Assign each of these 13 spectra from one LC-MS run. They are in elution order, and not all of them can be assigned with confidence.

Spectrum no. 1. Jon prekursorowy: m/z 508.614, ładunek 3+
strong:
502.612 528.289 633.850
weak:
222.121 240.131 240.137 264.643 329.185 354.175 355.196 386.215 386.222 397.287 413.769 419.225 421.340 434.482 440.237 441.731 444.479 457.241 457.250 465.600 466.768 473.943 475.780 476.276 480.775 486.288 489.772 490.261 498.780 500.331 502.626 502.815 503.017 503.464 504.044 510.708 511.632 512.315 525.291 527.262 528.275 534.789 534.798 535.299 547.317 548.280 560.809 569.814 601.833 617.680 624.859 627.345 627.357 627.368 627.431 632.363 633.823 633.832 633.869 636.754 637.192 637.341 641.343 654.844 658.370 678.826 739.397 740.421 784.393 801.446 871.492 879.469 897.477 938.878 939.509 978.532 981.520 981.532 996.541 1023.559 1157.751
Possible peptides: not identified

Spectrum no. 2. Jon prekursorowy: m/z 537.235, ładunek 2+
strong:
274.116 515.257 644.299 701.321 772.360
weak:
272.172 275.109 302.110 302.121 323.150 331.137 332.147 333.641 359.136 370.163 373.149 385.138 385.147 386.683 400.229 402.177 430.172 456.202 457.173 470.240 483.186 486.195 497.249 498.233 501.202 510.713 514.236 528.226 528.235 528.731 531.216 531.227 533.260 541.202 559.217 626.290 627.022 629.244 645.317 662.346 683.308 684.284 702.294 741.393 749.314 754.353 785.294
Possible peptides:
1. N[-17.0265]GFAGEDQPR - 70%
2. none of these - 30%
Assignments: {"272.172": "y2", "274.116": "a3", "302.110": "b3", "373.149": "b4", "386.683": "y7++", "400.229": "y3", "402.177": "a5", "430.172": "b5", "497.249": "y4-H2O", "498.233": "y4-NH3", "515.257": "y4", "528.235": "p-H2O++", "531.216": "a6", "541.202": "b6-H2O", "559.217": "b6", "626.290": "y5-H2O", "644.299": "y5", "683.308": "y6-H2O", "701.321": "y6", "754.353": "y7-H2O", "772.360": "y7"}

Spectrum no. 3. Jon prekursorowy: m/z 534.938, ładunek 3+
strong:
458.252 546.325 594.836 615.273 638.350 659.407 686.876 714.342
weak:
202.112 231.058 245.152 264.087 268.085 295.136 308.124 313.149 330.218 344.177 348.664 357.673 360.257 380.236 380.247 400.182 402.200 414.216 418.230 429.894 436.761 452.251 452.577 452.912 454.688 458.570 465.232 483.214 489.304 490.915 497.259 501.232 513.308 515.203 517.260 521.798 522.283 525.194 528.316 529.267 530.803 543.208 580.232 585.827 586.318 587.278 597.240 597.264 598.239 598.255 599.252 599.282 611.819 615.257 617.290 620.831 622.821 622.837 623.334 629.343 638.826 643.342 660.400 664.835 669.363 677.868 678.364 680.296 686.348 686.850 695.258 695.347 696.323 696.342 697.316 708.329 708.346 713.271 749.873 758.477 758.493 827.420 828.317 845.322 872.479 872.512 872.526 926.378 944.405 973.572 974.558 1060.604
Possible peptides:
1. DDPSQSTNVLGEAK[+14.0157]K - 75%
2. DDPSQSTNVLGEAKK[+14.0157] - 5%
3. DDPSQSTNVLGE[+14.0157]AKK - 5%
Assignments, taking the likeliest candidate: {"231.058": "b2", "245.152": "y4++", "313.149": "PSQ internal", "360.257": "y3", "400.182": "PSQS internal", "402.200": "STNV internal", "436.761": "y8++", "458.252": "y13+++", "489.304": "y4", "501.232": "PSQST internal", "521.798": "y10-H2O++", "522.283": "y10-NH3++", "525.194": "b5-H2O", "528.316": "y5-H2O", "529.267": "p-NH3+++", "530.803": "y10++", "543.208": "b5", "546.325": "y5", "585.827": "y11-H2O++", "586.318": "y11-NH3++", "594.836": "y11++", "615.273": "PSQSTN internal", "629.343": "y12-H2O++", "638.350": "y12++", "659.407": "y6", "677.868": "y13-H2O++", "678.364": "y13-NH3++", "686.876": "y13++", "713.271": "b7-H2O", "758.477": "y7", "828.317": "b8-NH3", "845.322": "b8", "872.526": "y8", "926.378": "b9-H2O", "944.405": "b9", "973.572": "y9", "1060.604": "y10"}

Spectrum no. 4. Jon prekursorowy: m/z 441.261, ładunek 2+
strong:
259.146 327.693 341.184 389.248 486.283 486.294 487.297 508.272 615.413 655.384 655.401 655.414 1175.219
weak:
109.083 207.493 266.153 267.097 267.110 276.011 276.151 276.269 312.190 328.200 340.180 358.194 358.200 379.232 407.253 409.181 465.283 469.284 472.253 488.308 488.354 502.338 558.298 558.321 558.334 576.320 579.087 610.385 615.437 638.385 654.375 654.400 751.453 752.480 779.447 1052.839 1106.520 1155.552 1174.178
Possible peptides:
1. EHLLTIR - 60%
2. none of these - 40%
Assignments: {"267.110": "b2", "389.248": "y3", "502.338": "y4", "576.320": "b5-H2O", "615.413": "y5", "752.480": "y6"}

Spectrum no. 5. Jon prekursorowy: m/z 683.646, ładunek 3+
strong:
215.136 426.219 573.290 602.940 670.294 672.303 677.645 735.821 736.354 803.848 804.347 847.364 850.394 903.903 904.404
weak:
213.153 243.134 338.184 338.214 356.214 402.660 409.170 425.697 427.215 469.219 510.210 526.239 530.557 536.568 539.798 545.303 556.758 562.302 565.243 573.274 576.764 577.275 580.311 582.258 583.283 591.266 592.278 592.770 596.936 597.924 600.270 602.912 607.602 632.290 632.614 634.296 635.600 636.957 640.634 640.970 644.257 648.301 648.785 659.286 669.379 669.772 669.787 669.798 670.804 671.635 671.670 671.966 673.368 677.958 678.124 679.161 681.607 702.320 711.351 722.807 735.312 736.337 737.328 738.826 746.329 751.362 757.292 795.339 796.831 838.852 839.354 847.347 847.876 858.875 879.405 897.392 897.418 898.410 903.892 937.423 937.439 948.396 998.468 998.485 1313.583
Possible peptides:
1. IEENPQWGNMIC[+57.0215]RC[+57.0215]EL - 25%
2. none of these - 75%
Assignments: {"215.136": "a2", "243.134": "b2", "425.697": "y6++", "469.219": "PQWG internal", "526.239": "NPQW internal", "577.275": "y4", "583.283": "b5", "669.787": "y10++", "677.645": "p-H2O+++", "677.958": "p-NH3+++", "839.354": "y13++", "850.394": "y6", "879.405": "b7-H2O", "897.418": "b7", "903.892": "y14++", "937.423": "b8-NH3"}

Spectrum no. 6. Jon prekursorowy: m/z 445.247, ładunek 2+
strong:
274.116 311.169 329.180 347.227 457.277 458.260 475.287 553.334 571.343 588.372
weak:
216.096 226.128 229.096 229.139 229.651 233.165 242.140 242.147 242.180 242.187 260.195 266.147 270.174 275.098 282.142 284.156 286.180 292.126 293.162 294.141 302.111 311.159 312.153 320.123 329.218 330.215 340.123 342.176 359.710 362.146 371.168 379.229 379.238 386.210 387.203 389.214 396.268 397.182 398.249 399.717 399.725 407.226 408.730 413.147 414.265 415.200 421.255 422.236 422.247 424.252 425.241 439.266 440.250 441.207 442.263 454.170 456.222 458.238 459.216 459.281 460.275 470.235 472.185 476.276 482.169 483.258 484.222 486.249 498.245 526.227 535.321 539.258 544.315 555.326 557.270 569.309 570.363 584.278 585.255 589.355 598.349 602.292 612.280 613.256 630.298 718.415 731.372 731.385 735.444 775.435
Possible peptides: unknown

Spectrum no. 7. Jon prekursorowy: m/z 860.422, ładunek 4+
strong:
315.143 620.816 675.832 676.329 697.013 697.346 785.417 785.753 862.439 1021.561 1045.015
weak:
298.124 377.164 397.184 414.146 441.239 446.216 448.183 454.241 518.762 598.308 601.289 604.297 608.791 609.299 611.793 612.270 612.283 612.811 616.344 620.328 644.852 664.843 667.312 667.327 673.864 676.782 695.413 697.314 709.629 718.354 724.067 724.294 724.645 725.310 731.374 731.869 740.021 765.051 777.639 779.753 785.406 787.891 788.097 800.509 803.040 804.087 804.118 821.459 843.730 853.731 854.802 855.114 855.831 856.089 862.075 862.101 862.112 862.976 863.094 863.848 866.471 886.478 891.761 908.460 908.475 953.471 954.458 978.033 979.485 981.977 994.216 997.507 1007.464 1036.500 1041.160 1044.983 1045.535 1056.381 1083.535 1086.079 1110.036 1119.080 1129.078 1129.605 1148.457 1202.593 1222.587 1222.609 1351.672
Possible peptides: unidentified

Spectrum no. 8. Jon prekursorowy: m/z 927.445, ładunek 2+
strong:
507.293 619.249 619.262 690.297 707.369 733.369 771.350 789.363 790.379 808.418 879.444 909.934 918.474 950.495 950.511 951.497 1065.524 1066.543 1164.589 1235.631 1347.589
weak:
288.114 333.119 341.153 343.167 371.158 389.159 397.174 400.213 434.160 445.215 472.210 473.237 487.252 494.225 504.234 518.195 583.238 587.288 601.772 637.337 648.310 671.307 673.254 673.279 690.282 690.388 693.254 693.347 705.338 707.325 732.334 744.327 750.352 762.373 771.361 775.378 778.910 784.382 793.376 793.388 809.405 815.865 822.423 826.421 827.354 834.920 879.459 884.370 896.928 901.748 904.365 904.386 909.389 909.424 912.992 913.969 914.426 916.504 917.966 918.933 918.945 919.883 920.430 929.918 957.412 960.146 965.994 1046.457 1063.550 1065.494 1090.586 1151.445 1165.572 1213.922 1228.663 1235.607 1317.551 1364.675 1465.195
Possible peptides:
1. GETTTEAVDAATAENVFK - 75%
2. none of these - 25%
Assignments: {"288.114": "b3", "371.158": "b4-H2O", "472.210": "b5-H2O", "507.293": "y4", "619.262": "b6", "690.297": "b7", "707.369": "y6", "733.369": "y14++", "771.350": "b8-H2O", "775.378": "y15-NH3++", "789.363": "b8", "808.418": "y7", "879.459": "y8", "904.386": "b9", "918.933": "p-NH3++", "950.495": "y9", "957.412": "b10-H2O", "1046.457": "b11", "1065.524": "y10", "1164.589": "y11", "1235.631": "y12", "1347.589": "b14", "1364.675": "y13"}

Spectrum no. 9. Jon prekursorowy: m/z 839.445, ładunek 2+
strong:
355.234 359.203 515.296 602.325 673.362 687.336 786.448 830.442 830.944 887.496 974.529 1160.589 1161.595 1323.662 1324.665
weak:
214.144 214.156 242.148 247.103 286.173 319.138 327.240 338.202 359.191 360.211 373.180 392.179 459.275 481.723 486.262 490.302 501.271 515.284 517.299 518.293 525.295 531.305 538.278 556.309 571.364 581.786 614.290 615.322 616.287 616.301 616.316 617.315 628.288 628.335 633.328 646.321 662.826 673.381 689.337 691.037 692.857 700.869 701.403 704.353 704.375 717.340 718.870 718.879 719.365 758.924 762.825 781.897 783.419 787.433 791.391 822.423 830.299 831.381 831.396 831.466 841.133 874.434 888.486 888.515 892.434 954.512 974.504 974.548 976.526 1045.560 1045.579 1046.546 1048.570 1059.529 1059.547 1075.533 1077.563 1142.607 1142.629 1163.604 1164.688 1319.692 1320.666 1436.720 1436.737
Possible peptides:
1. GLIYWASTLASGVPSR - 75%
2. none of these - 25%
Assignments: {"286.173": "TLA internal", "359.203": "y3", "515.296": "y5", "602.325": "y6", "615.322": "b5-H2O", "616.316": "y12++", "633.328": "b5", "673.362": "y7", "689.337": "y13-NH3++", "704.375": "b6", "786.448": "y8", "830.442": "p-H2O++", "830.944": "p-NH3++", "874.434": "b8-H2O", "887.496": "y9", "974.529": "y10", "1045.560": "y11", "1163.604": "b11", "1319.692": "b13"}

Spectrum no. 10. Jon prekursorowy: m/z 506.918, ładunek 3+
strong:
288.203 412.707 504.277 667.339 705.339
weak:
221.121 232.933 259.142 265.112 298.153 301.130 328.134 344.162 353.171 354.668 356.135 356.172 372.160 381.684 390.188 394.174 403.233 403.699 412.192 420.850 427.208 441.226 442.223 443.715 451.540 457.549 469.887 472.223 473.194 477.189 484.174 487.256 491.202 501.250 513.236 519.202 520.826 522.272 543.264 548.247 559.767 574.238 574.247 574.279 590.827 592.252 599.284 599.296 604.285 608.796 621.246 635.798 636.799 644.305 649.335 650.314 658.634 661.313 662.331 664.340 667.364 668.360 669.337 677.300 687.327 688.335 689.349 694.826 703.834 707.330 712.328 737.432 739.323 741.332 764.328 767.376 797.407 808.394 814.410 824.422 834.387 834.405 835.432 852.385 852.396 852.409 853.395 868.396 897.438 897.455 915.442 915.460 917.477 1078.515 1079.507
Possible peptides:
1. IW[+3.9949]HYTFYTDLR - 85%
2. none of these - 15%
Order taken from the database: I1-H3, L10-R11
Assignments: {"288.203": "y2", "301.130": "HY internal", "344.162": "b5-H2O++", "353.171": "b5++", "403.233": "y3", "441.226": "b3", "487.256": "y4-NH3", "491.202": "W[+3.9949]HY internal", "501.250": "p-NH3+++", "504.277": "y4", "513.236": "TFYT internal", "592.252": "W[+3.9949]HYT internal", "599.284": "y9-H2O++", "604.285": "b4", "649.335": "y5-H2O", "650.314": "y5-NH3", "667.339": "y5", "687.327": "b5-H2O", "694.826": "y10-NH3++", "705.339": "b5", "814.410": "y6", "834.387": "b6-H2O", "852.409": "b6", "897.438": "y7-H2O", "915.460": "y7", "1078.515": "y8"}

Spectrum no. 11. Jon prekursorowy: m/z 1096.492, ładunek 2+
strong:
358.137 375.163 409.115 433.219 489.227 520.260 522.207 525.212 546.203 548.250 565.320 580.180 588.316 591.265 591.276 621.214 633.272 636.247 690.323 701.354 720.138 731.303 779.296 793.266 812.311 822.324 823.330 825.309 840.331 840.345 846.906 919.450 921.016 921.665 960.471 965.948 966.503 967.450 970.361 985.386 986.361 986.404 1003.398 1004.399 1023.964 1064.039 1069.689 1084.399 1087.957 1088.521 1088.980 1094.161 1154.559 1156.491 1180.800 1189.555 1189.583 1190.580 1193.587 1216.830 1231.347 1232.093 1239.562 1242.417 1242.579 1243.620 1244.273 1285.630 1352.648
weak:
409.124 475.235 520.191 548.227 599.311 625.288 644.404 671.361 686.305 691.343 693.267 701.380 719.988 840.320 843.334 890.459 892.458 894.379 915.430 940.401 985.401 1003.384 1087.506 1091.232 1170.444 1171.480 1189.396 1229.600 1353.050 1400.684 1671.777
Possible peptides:
1. TC[+57.0215]M[+15.9949]INGFYPSDISVEWEK - 99%
Order taken from the database: T1-C2, P9-D11, I12-V14, E15-K18
Assignments: {"409.124": "b3", "522.207": "b4", "591.276": "y4", "636.247": "b5", "693.267": "b6", "822.324": "b7-H2O", "840.345": "b7", "890.459": "y7", "965.948": "y16++", "985.386": "b8-H2O", "986.361": "b8-NH3", "1003.398": "b8", "1004.399": "b8 iso1", "1087.957": "p-NH3++", "1170.444": "b10-NH3", "1189.583": "y10", "1190.580": "y10 iso1", "1352.648": "y11"}

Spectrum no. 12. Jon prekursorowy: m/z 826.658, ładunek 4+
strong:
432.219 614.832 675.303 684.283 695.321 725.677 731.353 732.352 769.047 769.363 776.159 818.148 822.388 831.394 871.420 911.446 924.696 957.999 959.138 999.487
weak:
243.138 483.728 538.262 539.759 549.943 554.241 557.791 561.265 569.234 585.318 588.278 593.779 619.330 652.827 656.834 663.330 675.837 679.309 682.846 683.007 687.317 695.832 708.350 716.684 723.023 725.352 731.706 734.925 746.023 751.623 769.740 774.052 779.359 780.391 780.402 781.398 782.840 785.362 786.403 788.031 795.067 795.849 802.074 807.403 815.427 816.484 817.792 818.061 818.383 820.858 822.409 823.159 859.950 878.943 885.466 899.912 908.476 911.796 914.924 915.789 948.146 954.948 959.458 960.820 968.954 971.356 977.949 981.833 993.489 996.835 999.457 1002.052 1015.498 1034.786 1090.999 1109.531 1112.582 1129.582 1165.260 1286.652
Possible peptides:
1. ADNKFNKEQQN[+0.9840]AFYEILHLPNLNEEQR - 35%
2. ADNKFNKEQQ[+0.9840]NAFYEILHLPNLNEEQR - 30%
3. ADNKFN[+0.9840]KEQQNAFYEILHLPNLNEEQR - 5%
4. ADN[+0.9840]KFNKEQQNAFYEILHLPNLNEEQR - 5%
5. none of these - 25%
Assignments, taking the likeliest candidate: {"432.219": "y3", "538.262": "b9++", "561.265": "y4", "593.779": "b10-NH3++", "675.303": "y5", "695.321": "b12++", "731.353": "b18+++", "769.047": "b19+++", "786.403": "y19+++", "822.409": "p-NH3++++", "914.924": "b15++", "957.999": "y15++", "959.138": "y23+++", "993.489": "y16++", "999.487": "y8", "1112.582": "y9"}

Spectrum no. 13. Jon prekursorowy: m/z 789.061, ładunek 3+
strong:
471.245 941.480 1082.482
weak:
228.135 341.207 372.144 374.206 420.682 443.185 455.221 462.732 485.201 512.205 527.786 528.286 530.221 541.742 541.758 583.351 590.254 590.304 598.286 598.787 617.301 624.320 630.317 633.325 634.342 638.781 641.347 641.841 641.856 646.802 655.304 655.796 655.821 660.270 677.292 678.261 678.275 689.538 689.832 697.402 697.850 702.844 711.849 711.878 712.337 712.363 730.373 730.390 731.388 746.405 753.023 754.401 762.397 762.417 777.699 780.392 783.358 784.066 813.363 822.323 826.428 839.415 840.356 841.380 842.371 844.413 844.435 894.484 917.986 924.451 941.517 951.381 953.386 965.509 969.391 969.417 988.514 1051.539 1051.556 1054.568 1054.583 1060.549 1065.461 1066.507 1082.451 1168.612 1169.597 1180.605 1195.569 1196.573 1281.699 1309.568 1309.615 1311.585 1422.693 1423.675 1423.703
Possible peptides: no reliable match

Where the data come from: Source organism: Candidatus Lokiarchaeum ossiferum. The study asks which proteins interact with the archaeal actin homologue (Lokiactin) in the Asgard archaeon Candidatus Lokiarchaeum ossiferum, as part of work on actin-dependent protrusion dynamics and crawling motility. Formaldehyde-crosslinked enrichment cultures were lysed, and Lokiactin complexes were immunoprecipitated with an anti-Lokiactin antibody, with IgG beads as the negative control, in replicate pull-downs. Experimental condition: material: formaldehyde-crosslinked cell lysate; treatment: anti-Lokiactin antibody pull-down; extract: immunoprecipitation, on-bead digest. Digest: trypsin. The peptides were measured on timsTOF HT.